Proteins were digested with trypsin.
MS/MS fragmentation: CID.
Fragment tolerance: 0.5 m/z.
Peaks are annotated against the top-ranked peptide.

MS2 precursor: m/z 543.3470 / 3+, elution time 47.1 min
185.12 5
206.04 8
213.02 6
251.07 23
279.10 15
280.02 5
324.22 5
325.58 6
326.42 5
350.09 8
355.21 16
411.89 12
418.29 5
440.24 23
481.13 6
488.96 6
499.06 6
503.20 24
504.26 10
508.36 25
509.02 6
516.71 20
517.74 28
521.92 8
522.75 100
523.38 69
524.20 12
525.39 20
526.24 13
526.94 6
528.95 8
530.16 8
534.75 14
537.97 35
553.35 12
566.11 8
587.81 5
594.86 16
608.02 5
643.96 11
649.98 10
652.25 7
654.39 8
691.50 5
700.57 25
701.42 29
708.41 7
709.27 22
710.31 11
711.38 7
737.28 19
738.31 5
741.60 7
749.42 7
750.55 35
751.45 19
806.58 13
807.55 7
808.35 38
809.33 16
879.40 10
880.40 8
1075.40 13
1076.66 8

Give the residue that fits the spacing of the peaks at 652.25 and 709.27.
The gap equals 57.02 and corresponds to glycine (G), which has a residue mass of 57.02.

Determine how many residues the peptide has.
Length: 16 residues.

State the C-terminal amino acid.
K, lysine.

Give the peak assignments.
y4 418.29
y6 652.25
y7 709.27
y7++ 355.21
y8++ 411.89
y9 879.40
y11 1075.40
y12++ 594.86
y14++ 701.42
y15++ 750.55
b5 553.35
b6++ 325.58
b7 749.42
b8 806.58
b3-NH3 324.22
a5 525.39
b4 or y9++ 440.24
y7 isotope 710.31
b8 isotope 807.55

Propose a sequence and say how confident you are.
KVIVIPVGIGPHASLK (99%)

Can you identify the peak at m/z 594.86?
Ion: y12++. m/z: 594.86. Corresponds to the last 12 residues (IPVGIGPHASLK), charge 2+.

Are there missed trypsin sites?
1 missed: after K1.

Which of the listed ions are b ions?
b5, b6, b7 and b8.